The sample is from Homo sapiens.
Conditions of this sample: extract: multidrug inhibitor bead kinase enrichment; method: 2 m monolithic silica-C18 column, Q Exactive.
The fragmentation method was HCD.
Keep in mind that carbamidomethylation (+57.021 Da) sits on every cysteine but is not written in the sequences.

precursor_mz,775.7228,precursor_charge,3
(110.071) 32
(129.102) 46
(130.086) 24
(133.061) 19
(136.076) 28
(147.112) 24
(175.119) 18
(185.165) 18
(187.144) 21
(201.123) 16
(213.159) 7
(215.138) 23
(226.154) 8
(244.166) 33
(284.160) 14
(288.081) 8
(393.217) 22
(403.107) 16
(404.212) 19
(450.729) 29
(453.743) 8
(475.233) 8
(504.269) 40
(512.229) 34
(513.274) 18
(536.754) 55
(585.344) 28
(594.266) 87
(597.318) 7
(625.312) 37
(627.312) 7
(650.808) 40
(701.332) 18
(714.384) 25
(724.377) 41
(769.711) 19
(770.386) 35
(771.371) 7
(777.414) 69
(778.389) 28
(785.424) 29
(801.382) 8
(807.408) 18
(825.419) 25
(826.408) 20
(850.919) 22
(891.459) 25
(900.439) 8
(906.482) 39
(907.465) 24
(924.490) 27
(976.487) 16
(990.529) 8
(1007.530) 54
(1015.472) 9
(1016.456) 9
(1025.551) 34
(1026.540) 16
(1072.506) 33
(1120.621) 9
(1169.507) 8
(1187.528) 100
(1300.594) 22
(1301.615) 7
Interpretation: CTIHIVTVTIN(deam)GDDAENARPK, probability 0.99
Modified residues: deamidation on N11 | Elemental formula: C97H161N29O35S | Monoisotopic mass: 2324.1431 Da | Precursor mass error: +1.5 ppm | Explained intensity: 79% | Source protein: ADP-sugar pyrophosphatase (NUDT5, Q9UKK9) | Protein's organism: Homo sapiens
Annotated peaks: immonium H (110.07); y1-H2O (129.10); y1-NH3 (130.09); y1 (147.11); int(IV-CO) (185.17); int(TI-CO) (187.14); int(VT) (201.12); int(IV) (213.16); int(TI) (215.14); y2-H2O (226.15); y2 (244.17); int(N(deam)GD) (288.08); y7(2+) (393.22); int(N(deam)GDD) (403.11); b7-H2O(2+) (404.21); y8(2+) (450.73); b8-H2O(2+) (453.74); b9-H2O(2+) (504.27); b4 (512.23); b9(2+) (513.27); y10(2+) (536.75); y5 (585.34); y11(2+) (594.27); a5 (597.32); b5 (625.31); y12(2+) (650.81); y13(2+) (701.33); y6 (714.38); b6 (724.38); prec-H2O(3+) (769.71); y7 (785.42); y15(2+) (801.38); b7-H2O (807.41); b7 (825.42); y16(2+) (850.92); y8 (900.44); b8-H2O (906.48); y17(2+) (907.47); b8 (924.49); b9-H2O (1007.53); y9 (1015.47); b9 (1025.55); y10 (1072.51); b10-H2O (1120.62); y11-H2O (1169.51); y11 (1187.53); y12 (1300.59)